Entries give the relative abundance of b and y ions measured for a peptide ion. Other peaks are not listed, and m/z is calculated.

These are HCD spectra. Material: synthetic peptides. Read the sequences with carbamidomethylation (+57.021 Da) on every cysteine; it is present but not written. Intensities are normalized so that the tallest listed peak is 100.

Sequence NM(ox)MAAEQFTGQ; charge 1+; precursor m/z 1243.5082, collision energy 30
147.076; 10 = y1,
262.086; 100 = b2,
305.146; 19 = y3,
393.126; 66 = b3,
464.163; 77 = b4,
535.200; 36 = b5,
580.273; 13 = y5,
664.243; 35 = b6,
792.302; 22 = b7,
939.370; 14 = b8

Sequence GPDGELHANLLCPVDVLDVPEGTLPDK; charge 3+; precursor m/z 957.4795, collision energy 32
147.113; 5 = y1,
155.081; 1 = b2,
262.140; 5 = y2,
270.108; 4 = b3,
327.130; 1 = b4,
359.193; 49 = y3,
428.724; 8 = y8++,
446.201; 2 = b9++,
456.173; 2 = b5,
472.277; 12 = y4,
502.743; 8 = b10++,
559.285; 4 = b11++,
569.257; 3 = b6,
573.324; 3 = y5,
630.346; 15 = y6,
687.827; 3 = b13++,
706.315; 8 = b7,
737.361; 3 = b14++,
759.388; 5 = y7,
777.353; 8 = b8,
794.875; 9 = b15++,
797.422; 4 = y15++,
844.409; 5 = b16++,
856.441; 100 = y8,
877.438; 2 = y16++,
891.396; 10 = b9,
900.951; 1 = b17++,
955.509; 26 = y9,
958.465; 5 = b18++,
1004.480; 23 = b10,
1070.536; 41 = y10,
1117.564; 44 = b11,
1183.620; 28 = y11,
1277.594; 41 = b12,
1282.689; 9 = y12,
1362.663; 1 = b26++,
1397.716; 16 = y13,
1473.715; 2 = b14,
1496.784; 2 = y14,
1588.742; 3 = b15,
1593.837; 8 = y15,
1687.811; 1 = b16,
1915.922; 1 = b18

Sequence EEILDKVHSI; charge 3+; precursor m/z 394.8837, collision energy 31
110.071; 67 = imm(H),
132.102; 100 = y1,
219.134; 33 = y2,
259.092; 12 = b2,
349.695; 48 = y6++,
356.193; 76 = y3,
406.237; 58 = y7++,
455.261; 18 = y4,
583.356; 35 = y5,
698.383; 92 = y6,
811.467; 34 = y7

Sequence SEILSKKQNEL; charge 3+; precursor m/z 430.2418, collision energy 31
132.102; 64 = y1,
217.082; 100 = b2,
423.738; 33 = y7++,
480.280; 39 = y8++,
631.341; 32 = y5,
759.436; 17 = y6,
846.468; 62 = y7,
959.552; 19 = y8

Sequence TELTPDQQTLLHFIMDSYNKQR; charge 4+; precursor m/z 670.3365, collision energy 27
175.119; 2 = y1,
231.098; 37 = b2,
344.182; 11 = b3,
398.209; 7 = y6++,
445.229; 9 = b4,
651.319; 3 = y10++,
713.021; 4 = y17+++,
719.848; 4 = y11++,
745.372; 100 = y18+++,
776.390; 3 = y12++,
779.055; 32 = y19+++,
795.411; 2 = y6,
816.750; 2 = y20+++,
883.456; 5 = y14++,
910.438; 2 = y7,
947.486; 4 = y15++,
1011.515; 3 = y16++,
1041.478; 3 = y8,
1069.028; 3 = y17++,
1117.555; 7 = y18++

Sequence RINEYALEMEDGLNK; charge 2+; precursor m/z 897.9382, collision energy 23
147.113; 9 = y1,
261.156; 51 = y2,
431.261; 100 = y4,
546.288; 14 = y5,
806.371; 15 = y7,
860.462; 43 = b7,
935.414; 12 = y8,
989.505; 41 = b8,
1120.546; 13 = b9,
1249.588; 10 = b10,
1364.615; 47 = b11,
1421.637; 14 = b12,
1534.721; 25 = b13

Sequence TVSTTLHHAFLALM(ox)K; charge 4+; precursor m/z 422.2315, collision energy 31
147.113; 45 = y1,
201.123; 83 = b2,
239.638; 4 = y4++,
294.148; 74 = y2,
407.232; 66 = y3,
433.241; 4 = y11+++,
439.230; 15 = b8++,
473.763; 21 = y8++,
474.749; 44 = b9++,
478.269; 100 = y4,
490.251; 8 = b5,
495.934; 8 = y13+++,
542.292; 42 = y9++,
548.283; 18 = b10++,
591.353; 36 = y5,
598.834; 10 = y10++,
649.358; 50 = y11++,
699.882; 10 = y12++,
738.422; 10 = y6,
743.398; 13 = y13++,
809.459; 19 = y7,
877.453; 4 = b8,
946.518; 21 = y8,
948.490; 4 = b9

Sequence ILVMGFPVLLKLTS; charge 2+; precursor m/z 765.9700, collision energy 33
104.052; 2 = imm(M),
106.050; 2 = y1,
207.098; 6 = y2,
227.175; 100 = b2,
326.244; 26 = b3,
435.787; 7 = y8++,
448.277; 19 = y4,
457.284; 12 = b4,
514.306; 8 = b5,
561.361; 7 = y5,
758.427; 7 = b7,
857.495; 5 = b8,
870.566; 19 = y8,
1017.634; 4 = y9,
1074.656; 5 = y10,
1205.696; 5 = y11,
1304.765; 4 = y12

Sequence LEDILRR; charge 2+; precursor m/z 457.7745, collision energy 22
175.119; 34 = y1,
243.134; 22 = b2,
279.198; 100 = y4++,
336.711; 86 = y5++,
358.161; 5 = b3,
401.233; 9 = y6++,
444.304; 4 = y3,
471.245; 4 = b4,
557.388; 3 = y4,
672.415; 17 = y5,
740.430; 37 = b6

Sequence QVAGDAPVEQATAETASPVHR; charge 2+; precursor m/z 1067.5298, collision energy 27
175.119; 18 = y1,
228.134; 12 = b2,
299.171; 10 = b3,
312.178; 12 = y2,
471.220; 11 = b5,
508.299; 44 = y4,
542.257; 44 = b6,
595.331; 27 = y5,
666.368; 10 = y6,
767.416; 29 = y7,
796.905; 72 = y15++,
832.424; 100 = y16++,
896.458; 30 = y8,
918.448; 24 = y18++,
953.966; 93 = y19++,
967.496; 34 = y9,
995.479; 8 = b10,
1003.500; 12 = y20++,
1139.580; 32 = y11,
1267.639; 34 = y12,
1396.682; 36 = y13,
1592.803; 78 = y15,
1663.840; 25 = y16

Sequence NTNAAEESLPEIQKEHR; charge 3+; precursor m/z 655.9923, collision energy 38
175.119; 13 = y1,
216.098; 32 = b2,
312.178; 21 = y2,
401.178; 7 = b4,
405.733; 3 = y6++,
441.220; 8 = y3,
470.254; 2 = y7++,
518.780; 37 = y8++,
569.315; 11 = y4,
575.322; 4 = y9++,
618.838; 3 = y10++,
683.360; 3 = y11++,
697.374; 18 = y5,
747.881; 2 = y12++,
783.400; 3 = y13++,
810.458; 16 = y6,
818.918; 1 = y14++,
939.501; 10 = y7,
1036.553; 100 = y8,
1149.637; 6 = y9,
1236.670; 8 = y10,
1365.712; 4 = y11,
1494.755; 2 = y12,
1565.792; 1 = y13